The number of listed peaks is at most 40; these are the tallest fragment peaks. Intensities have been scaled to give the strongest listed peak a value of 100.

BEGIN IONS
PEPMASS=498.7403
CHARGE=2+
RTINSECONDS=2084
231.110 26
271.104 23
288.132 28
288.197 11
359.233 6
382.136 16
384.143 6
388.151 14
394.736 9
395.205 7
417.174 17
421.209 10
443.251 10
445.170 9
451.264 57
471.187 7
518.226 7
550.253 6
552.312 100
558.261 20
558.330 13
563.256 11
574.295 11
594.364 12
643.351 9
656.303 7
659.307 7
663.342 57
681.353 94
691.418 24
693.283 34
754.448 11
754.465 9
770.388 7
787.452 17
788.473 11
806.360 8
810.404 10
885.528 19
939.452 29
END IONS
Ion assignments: 288.132 a3 | 388.151 int(Q[Ammonia-loss]FE) | 417.174 a4 | 445.170 b4 | 451.264 y3 | 552.312 y4 | 663.342 y5-H2O | 681.353 y5 | 810.404 y6-H2O | 939.452 y7
Ranked matches:
  GQ[Ammonia-loss]FETYLR	favoured
Precursor neutral mass: 995.466 Da

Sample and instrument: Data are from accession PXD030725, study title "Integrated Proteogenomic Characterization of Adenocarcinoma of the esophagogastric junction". Sample: Homo sapiens. The sample: material: esophagogastric junction tissue. Proteins were proteolysed with trypsin. Instrument | autoflex.